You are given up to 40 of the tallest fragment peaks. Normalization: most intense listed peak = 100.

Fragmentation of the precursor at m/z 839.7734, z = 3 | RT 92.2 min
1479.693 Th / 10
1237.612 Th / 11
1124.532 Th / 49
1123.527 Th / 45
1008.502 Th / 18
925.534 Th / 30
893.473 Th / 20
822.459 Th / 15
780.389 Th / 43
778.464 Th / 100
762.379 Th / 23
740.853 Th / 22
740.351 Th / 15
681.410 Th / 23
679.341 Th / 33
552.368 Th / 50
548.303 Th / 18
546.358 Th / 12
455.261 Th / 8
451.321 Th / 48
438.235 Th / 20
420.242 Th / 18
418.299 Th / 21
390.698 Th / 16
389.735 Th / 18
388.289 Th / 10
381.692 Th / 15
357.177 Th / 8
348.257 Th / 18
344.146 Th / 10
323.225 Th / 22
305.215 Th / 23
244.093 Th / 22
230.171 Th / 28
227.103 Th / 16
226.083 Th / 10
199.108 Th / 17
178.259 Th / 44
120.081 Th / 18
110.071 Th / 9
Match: [+304.2071]-DQMTIDDLNEIFPETK[+304.2071] - 99%
Formula: C98[13C]14H179N21[15N]4O37S
Monoisotopic mass: 2516.2966 Da
Intensity explained: 70%
Bond coverage: 13 of 15
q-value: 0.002
Ion assignments:
120.081	imm(F)
199.108	int PE-28
226.083	int NE-18
227.103	int PE
244.093	int NE
305.215	whole tag
344.146	int IDD
357.177	int LNE
389.735	y4^2
420.242	b1
451.321	y1
548.303	b2
552.368	y2
679.341	b3
681.410	y3
762.379	b4-18
778.464	y4
780.389	b4
893.473	b5
925.534	y5
1008.502	b6
1123.527	b7
1124.532	b7 isotope
1479.693	b10

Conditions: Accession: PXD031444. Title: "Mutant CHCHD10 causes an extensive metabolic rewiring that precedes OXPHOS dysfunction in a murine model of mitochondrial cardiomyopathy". The sample was taken from Mus musculus. Experimental condition: material: heart. Cleaved with trypsin. The spectra come from Orbitrap Fusion Lumos, and fragmentation was by HCD.